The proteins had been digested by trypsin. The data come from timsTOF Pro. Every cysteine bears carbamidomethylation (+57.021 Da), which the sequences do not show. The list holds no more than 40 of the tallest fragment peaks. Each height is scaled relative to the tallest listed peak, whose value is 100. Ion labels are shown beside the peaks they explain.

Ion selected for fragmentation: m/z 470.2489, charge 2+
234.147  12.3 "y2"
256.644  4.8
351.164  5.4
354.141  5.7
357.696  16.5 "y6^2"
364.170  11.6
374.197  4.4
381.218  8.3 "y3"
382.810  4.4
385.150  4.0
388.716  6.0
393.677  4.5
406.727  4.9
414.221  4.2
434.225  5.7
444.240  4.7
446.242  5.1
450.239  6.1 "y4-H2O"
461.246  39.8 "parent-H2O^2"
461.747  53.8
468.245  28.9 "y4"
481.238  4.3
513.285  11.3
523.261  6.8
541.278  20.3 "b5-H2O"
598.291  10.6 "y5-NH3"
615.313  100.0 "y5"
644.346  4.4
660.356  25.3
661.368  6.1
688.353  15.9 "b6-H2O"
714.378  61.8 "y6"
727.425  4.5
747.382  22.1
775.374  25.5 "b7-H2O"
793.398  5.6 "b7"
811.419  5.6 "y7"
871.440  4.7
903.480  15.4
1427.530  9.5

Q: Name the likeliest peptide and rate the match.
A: QPVFSFSK
Estimated probability: 99%

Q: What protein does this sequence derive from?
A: Carbamoyl-phosphate synthase large subunit (SAMN05444388_10380, A0A1M7DXS4), residues 901 to 908 (shared; other genes: 1).

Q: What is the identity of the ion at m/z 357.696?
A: m/z 357.696 = y6^2; the last 6 residues (VFSFSK), charge 2+.